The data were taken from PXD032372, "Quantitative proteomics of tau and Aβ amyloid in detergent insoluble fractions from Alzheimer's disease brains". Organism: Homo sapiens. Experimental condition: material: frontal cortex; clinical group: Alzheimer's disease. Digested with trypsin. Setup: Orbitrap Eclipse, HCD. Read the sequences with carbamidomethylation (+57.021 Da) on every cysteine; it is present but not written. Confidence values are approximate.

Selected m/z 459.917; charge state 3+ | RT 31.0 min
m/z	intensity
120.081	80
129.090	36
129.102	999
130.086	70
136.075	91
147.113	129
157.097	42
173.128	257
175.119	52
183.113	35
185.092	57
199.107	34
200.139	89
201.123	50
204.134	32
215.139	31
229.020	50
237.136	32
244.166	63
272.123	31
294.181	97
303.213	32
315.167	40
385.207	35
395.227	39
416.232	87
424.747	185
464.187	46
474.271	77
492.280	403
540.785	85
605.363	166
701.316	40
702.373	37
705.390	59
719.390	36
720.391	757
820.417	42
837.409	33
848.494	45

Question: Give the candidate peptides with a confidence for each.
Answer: SPLPPGAAEDAKPK
Estimated confidence: 99%

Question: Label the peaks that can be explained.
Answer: {"y1": 147.113, "y2": 244.166, "y11++": 540.785, "b2": 185.092, "b4": 395.227, "b5": 492.280, "b9": 820.417, "y1-H2O": 129.102, "y1-NH3": 130.086, "b5-H2O": 474.271, "a2": 157.097, "int(AAE)": 272.123, "int(DAK)": 315.167}

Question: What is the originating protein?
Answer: T-box brain protein 1 (TBR1, Q16650), residues 594 to 607.

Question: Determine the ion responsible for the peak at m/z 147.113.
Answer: m/z 147.113 represents y1, namely the last residue (K), charge 1+.